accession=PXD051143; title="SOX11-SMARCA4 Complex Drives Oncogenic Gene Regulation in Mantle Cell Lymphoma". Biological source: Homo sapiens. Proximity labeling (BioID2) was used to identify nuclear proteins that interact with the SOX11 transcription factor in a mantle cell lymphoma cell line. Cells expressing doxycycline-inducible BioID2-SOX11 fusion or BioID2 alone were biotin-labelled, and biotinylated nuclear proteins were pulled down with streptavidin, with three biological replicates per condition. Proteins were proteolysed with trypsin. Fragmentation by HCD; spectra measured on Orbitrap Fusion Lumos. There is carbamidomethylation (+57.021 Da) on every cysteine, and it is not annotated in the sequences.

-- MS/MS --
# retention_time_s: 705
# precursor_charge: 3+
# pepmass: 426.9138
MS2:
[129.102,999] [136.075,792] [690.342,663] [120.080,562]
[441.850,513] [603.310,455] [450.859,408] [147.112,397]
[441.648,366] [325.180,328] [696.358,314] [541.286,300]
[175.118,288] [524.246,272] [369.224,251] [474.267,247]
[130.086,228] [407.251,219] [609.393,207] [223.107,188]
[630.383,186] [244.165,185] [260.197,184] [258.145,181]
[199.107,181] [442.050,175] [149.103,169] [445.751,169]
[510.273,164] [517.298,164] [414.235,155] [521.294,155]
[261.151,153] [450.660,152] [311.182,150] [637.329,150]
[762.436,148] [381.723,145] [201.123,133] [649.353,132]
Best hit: RLHNQLQELK [0.99]
PTMs: none
Formula: C55H95N19O16
Calculated monoisotopic mass: 1277.7204 Da
Error: -0.7 ppm
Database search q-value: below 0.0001
Source protein: Kinesin-like protein KIFC1 (KIFC1, Q9BW19)
Residues: 299-308
Neutral mass: 1277.720 Da
Residues the ladder does not order: R1-H3
Assigned peaks: 129.102 [y1-H2O], 130.086 [y1-NH3], 147.112 [y1], 260.197 [y2], 261.151 [b4++], 325.180 [b5++], 381.723 [b6++], 407.251 [b3], 445.751 [b7++], 510.273 [b8++], 517.298 [y4], 521.294 [b4], 630.383 [y5], 649.353 [b5], 762.436 [b6]